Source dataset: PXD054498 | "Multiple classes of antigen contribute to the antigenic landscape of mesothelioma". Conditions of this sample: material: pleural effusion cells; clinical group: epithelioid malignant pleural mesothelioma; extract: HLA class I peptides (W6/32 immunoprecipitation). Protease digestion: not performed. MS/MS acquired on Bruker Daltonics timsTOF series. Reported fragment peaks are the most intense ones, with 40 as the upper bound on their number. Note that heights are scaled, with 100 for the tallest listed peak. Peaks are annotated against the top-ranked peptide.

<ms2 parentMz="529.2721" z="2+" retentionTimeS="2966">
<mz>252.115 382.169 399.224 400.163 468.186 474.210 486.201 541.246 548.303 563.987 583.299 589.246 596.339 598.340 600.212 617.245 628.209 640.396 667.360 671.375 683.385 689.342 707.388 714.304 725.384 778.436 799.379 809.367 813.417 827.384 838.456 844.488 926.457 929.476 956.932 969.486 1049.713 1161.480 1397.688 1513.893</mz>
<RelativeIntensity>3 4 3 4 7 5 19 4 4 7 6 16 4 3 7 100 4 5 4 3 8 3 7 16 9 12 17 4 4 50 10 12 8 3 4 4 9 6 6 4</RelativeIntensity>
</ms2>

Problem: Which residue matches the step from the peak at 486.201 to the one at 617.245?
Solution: A gap of 131.044 fits methionine (M), residue mass 131.040.

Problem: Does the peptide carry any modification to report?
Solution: No reportable modification.

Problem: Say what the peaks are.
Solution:
252.12 → b2
486.20 → b4
617.25 → b5
714.30 → b6
827.38 → b7
926.46 → b8
468.19 → b4-H2O
600.21 → b5-NH3
809.37 → b7-H2O
589.25 → a5

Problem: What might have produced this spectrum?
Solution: NHSFMPIVL
ID confidence: 99%

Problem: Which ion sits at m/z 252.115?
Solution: The signal at m/z 252.115 corresponds to b2, namely the first 2 residues (NH), charge 1+.

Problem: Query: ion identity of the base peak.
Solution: Identity of m/z 617.245: b5 - the first 5 residues (NHSFM), charge 1+.

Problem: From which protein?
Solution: Cytochrome c oxidase subunit 2 (MT-CO2, P00403), residues 203 to 211.

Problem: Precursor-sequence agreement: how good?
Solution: We calculate m/z 529.2786, so the error is -12.3 ppm.